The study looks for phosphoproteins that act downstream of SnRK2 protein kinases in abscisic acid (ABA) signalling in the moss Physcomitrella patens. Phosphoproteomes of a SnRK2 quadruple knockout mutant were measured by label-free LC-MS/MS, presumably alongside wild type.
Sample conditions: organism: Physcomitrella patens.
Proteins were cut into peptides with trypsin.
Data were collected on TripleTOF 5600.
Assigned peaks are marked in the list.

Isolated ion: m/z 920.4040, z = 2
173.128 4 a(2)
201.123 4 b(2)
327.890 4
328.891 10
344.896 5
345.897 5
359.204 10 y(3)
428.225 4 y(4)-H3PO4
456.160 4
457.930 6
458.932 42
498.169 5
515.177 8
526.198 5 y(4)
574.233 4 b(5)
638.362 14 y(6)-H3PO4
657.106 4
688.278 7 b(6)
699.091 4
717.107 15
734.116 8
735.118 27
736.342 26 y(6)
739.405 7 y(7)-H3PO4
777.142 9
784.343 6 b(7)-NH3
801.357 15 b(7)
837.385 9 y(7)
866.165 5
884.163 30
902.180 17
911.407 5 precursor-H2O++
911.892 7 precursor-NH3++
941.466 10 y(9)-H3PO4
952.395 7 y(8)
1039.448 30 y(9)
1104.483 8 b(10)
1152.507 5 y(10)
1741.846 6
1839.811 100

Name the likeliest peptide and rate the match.
SLEDENISDTPLS(ph)PSR
P(correct): 0.98
Also possible: nothing close

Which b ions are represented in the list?
b2, b5, b6, b7 and b10.

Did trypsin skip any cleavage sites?
Zero.